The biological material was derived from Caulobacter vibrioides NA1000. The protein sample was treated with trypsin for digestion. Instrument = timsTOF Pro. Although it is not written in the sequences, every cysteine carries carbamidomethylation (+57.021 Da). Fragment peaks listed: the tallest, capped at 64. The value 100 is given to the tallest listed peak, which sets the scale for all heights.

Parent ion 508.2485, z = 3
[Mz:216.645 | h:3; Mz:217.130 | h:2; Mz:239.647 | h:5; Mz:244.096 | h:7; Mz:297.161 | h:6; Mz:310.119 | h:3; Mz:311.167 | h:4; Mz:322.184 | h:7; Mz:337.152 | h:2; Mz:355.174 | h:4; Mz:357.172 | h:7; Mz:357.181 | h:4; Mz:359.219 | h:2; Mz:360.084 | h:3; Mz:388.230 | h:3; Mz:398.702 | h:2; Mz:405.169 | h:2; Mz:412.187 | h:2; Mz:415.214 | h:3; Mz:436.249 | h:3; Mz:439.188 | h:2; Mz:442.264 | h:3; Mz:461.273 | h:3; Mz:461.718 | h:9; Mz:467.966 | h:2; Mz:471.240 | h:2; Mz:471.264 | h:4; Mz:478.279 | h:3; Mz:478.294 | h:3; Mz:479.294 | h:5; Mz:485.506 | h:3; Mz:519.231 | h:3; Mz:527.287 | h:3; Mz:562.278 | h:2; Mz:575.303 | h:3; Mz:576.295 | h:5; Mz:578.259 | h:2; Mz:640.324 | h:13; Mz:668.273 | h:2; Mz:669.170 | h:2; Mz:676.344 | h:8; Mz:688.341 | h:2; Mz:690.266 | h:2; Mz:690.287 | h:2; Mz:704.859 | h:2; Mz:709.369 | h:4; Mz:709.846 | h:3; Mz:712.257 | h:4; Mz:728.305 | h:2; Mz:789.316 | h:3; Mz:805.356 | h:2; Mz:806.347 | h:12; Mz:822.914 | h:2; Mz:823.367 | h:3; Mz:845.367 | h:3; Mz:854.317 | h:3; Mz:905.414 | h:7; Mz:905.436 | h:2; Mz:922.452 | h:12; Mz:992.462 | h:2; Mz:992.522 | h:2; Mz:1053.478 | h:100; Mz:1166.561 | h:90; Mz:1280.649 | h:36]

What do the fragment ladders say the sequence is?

From precursor m/z 508.2485 and charge 3+, the neutral mass comes to 1521.724 Da.

Start at 19.018 (water plus a proton) and follow the y series from the C-terminus:
y2 322.184: +303.166 = tentatively F + R, order unknown
y3 478.294: +156.110 = R
y(n) 823.367: +345.073 = unidentified residues
y(n) 922.452: +99.085 = V
y(n) 1053.478: +131.026 = M
y(n) 1166.561: +113.083 = L/I
Gap between the last y ion and the whole peptide (MH+): 356.17 = unidentified residues

b series, N-terminal residue first, counted from a proton (1.007):
b(n) 244.096: +243.089 = tentatively D + Q, or E + N, or G + W, order unknown
b(n) 357.181: +113.085 = L/I

Partial sequence: [243.089 Da]LLMV[345.073 Da]R[303.166 Da]. I and L are not distinguished.

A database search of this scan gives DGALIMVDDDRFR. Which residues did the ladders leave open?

DGA accounts for the 243.089 gap (calc. 243.086).
DDD accounts for the 345.073 gap (calc. 345.081).
FR accounts for the 303.166 gap (calc. 303.170).
Total: 1521.725 Da calculated, 1521.724 Da from the precursor.

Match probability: 0.99
Interpreted peaks:
m/z 239.647: y3++
m/z 244.096: b3+
m/z 297.161: y4++
m/z 322.184: y2+
m/z 357.181: b4+
m/z 412.187: y6++
m/z 461.718: y7++
m/z 478.294: y3+
m/z 575.303: y4-H2O+
m/z 576.295: y4-NH3+
m/z 640.324: y10++
m/z 805.356: y6-H2O+
m/z 806.347: y6-NH3+
m/z 823.367: y6+
m/z 905.414: y7-NH3+
m/z 922.452: y7+
m/z 1053.478: y8+
m/z 1166.561: y9+